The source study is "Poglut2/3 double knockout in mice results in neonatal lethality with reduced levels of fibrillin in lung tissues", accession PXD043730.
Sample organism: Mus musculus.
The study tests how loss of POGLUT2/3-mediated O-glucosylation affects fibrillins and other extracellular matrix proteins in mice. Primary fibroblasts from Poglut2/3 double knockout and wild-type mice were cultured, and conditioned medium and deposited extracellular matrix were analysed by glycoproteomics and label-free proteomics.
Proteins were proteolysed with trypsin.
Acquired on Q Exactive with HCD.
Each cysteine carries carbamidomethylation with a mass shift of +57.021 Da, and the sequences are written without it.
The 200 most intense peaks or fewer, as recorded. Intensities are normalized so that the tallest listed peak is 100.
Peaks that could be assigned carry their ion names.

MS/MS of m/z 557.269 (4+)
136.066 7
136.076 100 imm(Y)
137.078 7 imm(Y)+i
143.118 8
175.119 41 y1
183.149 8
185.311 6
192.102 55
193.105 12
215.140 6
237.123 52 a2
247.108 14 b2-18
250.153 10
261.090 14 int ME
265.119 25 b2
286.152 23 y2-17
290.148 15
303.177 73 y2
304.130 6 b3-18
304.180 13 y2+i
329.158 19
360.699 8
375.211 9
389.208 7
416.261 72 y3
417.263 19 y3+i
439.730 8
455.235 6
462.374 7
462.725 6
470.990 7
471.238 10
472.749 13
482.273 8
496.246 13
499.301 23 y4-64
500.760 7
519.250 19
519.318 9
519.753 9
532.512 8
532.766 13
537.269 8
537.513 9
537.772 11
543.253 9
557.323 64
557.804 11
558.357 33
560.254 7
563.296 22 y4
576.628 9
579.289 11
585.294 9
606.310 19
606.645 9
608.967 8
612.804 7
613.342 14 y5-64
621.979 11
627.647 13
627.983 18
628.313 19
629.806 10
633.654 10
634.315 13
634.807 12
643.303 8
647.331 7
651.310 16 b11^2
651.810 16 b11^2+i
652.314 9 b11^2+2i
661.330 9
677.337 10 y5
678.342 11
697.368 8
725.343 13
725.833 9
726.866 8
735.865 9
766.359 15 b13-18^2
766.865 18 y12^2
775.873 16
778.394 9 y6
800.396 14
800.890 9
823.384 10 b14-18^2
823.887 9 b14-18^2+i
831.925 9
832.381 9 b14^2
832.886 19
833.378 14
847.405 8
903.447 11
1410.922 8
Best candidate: YTGPM[+15.9949]KPIHMEFTNM[+15.9949]LQR [fairly confident]; alternatively YTGPMKPIHM[+15.9949]EFTNM[+15.9949]LQR [doubtful]
Localization is not certain.
PTMs: oxidation on M5 and oxidation on M15 | Theoretical neutral mass: 2225.0432 Da | Explained intensity: 43% | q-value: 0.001 | Source protein: Extracellular sulfatase Sulf-2 (Sulf2, Q8CFG0) | Position in protein: 264-281 | Observed mass: 2225.047 Da | Residues the ladder does not order: Y1-T2, G3-K6, P7-E11